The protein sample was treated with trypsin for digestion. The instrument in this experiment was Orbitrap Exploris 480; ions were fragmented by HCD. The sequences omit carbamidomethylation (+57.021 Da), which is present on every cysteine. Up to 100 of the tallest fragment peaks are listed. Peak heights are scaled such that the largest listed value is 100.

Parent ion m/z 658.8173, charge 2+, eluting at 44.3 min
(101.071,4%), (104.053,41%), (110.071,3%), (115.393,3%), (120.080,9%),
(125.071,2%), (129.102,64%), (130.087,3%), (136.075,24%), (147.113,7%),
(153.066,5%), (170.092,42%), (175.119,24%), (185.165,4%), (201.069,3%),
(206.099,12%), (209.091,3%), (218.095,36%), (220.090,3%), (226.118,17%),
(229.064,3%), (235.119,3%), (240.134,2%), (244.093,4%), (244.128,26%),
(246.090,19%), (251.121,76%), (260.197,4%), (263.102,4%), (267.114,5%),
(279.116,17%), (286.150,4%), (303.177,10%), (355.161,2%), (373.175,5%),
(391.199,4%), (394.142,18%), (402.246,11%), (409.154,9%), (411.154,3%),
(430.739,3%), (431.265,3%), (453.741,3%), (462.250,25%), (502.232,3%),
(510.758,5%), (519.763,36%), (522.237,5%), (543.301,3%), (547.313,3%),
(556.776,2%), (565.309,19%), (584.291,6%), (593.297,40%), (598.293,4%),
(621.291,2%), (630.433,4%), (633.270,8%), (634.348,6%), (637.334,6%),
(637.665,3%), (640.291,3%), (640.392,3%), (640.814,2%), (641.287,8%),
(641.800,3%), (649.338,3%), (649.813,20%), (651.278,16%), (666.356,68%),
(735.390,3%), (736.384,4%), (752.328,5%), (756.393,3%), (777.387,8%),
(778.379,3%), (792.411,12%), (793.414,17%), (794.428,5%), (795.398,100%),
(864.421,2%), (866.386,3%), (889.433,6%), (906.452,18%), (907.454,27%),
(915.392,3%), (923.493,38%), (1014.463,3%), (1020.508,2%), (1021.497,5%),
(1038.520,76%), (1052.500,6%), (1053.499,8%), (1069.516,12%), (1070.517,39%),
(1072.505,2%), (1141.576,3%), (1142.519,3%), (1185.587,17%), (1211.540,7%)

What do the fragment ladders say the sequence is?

The neutral mass is 1315.620 Da for the 2+ precursor at m/z 658.8173.

For the y series, read from the C-terminus and start from water plus a proton (19.018):
y1 175.119: +156.101 = R
y2 303.177: +128.058 = Q
y3 402.246: +99.069 = V
y4 565.309: +163.063 = Y
y5 666.356: +101.047 = T
y6 795.398: +129.042 = E
y7 923.493: +128.095 = K
y8 1038.520: +115.027 = D
y9 1185.587: +147.067 = F
Last y ion to MH+: 131.04 = M

b ladder as read from the N-terminus, with a proton (1.007) as the base:
b2 279.116: +278.109 = possibly D + Y, or F + M (order not shown)
b3 394.142: +115.026 = D
b4 522.237: +128.095 = K
b5 651.278: +129.041 = E
b6 752.328: +101.050 = T
b7 915.392: +163.064 = Y
b8 1014.463: +99.071 = V
b9 1142.519: +128.056 = Q
Remainder from the last b ion to MH+ minus water: 156.10 = R

The matching peptide is MFDKETYVQR; 1315.623 Da is its calculated mass.

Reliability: high
Identified fragments: [(175.119, "y1"), (303.177, "y2"), (402.246, "y3"), (565.309, "y4"), (666.356, "y5"), (795.398, "y6"), (923.493, "y7"), (462.250, "y7^2+"), (1038.520, "y8"), (519.763, "y8^2+"), (1185.587, "y9"), (593.297, "y9^2+"), (279.116, "b2"), (394.142, "b3"), (522.237, "b4"), (651.278, "b5"), (752.328, "b6"), (915.392, "b7"), (1014.463, "b8"), (1142.519, "b9"), (286.150, "y2-17"), (777.387, "y6-18"), (778.379, "y6-17"), (453.741, "y7-17^2+"), (1020.508, "y8-18"), (1021.497, "y8-17"), (510.758, "y8-18^2+"), (584.291, "y9-18^2+"), (633.270, "b5-18"), (251.121, "a2"), (649.813, "parent-18^2+"), (244.128, "DK internal"), (263.102, "FD internal"), (391.199, "FDK internal"), (101.071, "immonium Q"), (104.053, "immonium M"), (120.080, "immonium F"), (136.075, "immonium Y")]
Likely interfering peptide: NMYNGTSGTELK/2 at m/z 657.80, with y1 147.113, b2 246.090, y2 260.197, b3 409.154, y7 735.390, y8 792.411, y9 906.452, y10 1069.516